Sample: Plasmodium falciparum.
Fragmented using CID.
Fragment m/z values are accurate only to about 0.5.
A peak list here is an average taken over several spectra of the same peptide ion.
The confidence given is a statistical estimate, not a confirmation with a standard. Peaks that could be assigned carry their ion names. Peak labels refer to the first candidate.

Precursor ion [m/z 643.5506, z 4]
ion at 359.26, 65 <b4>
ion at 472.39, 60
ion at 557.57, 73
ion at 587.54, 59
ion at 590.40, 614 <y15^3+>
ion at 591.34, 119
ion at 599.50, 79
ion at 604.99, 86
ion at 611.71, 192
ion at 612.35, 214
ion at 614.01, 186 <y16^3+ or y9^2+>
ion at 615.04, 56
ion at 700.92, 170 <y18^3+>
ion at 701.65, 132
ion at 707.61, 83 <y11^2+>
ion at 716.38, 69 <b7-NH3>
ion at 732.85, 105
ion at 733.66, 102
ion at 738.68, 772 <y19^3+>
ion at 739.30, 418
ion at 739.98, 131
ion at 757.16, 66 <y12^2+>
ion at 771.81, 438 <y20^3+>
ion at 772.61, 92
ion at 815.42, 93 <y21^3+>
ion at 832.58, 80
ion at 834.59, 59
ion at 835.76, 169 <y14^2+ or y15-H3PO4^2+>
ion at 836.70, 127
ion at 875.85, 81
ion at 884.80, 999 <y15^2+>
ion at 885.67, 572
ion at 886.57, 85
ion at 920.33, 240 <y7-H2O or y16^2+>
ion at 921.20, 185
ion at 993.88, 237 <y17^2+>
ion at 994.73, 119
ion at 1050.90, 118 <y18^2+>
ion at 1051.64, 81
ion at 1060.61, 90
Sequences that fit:
  AGMVLNFAPSAVVSEC[+57.0215]KS[+79.9663]VEMHK (moderate)
  AGMVLNFAPSAVVS[+79.9663]EC[+57.0215]KSVEMHK (very weak)
The peaks do not settle the modification site.